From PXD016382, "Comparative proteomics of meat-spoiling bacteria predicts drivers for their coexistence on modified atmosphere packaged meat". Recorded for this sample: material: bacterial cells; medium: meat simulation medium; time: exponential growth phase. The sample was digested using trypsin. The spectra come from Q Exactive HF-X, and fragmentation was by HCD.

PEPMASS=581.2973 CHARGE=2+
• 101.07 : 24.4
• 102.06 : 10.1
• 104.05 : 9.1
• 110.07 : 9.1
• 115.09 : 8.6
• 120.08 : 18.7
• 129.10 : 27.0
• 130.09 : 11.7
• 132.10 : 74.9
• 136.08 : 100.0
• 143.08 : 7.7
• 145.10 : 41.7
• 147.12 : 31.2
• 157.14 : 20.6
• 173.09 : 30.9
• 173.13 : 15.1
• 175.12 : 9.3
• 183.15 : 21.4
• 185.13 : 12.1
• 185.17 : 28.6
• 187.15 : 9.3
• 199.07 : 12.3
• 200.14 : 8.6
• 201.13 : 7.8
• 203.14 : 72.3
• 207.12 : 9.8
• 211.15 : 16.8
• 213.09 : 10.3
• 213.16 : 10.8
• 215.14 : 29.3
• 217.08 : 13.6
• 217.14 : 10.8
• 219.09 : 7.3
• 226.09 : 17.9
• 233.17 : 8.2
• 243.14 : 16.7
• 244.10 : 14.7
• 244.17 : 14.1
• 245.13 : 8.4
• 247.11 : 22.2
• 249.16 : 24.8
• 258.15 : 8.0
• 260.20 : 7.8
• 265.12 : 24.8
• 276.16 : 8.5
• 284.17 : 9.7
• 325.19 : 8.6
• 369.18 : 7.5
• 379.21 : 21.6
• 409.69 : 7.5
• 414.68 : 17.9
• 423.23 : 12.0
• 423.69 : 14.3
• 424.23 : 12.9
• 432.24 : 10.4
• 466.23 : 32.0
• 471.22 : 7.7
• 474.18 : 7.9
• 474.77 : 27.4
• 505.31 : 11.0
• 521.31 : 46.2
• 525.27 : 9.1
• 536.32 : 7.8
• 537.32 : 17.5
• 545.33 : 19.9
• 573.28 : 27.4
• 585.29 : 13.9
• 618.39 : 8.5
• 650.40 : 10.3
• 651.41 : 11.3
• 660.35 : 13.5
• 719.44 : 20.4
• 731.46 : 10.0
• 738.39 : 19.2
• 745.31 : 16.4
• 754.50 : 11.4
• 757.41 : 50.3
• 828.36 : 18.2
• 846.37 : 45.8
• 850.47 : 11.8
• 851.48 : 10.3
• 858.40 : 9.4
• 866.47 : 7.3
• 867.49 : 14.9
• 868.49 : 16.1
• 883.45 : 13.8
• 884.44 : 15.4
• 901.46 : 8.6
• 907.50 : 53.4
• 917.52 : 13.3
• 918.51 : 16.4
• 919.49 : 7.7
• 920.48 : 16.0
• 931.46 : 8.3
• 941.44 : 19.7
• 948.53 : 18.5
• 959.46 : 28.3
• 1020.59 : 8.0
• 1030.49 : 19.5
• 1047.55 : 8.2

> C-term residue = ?
Leucine or isoleucine, i.e. L/I.

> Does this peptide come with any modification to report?
Reportable modification: yes; carbamidomethylation on C6.

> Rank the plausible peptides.
TAQFHC[+57.0215]TLAL
ID confidence: 99%

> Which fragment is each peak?
101.07 = immonium Q; 110.07 = immonium H; 120.08 = immonium F; 132.10 = y1; 145.10 = a2; 173.09 = b2; 185.13 = y2-18; 203.14 = y2; 414.68 = b7-18^2; 423.69 = b7^2; 471.22 = b8-18^2; 585.29 = b5; 745.31 = b6; 828.36 = b7-18; 846.37 = b7; 931.46 = a8; 941.44 = b8-18; 959.46 = b8; 1030.49 = b9

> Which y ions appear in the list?
y1 and y2.

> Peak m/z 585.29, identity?
The m/z 585.29 peak is b5, meaning the first 5 residues (TAQFH), charge 1+.

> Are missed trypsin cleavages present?
None present.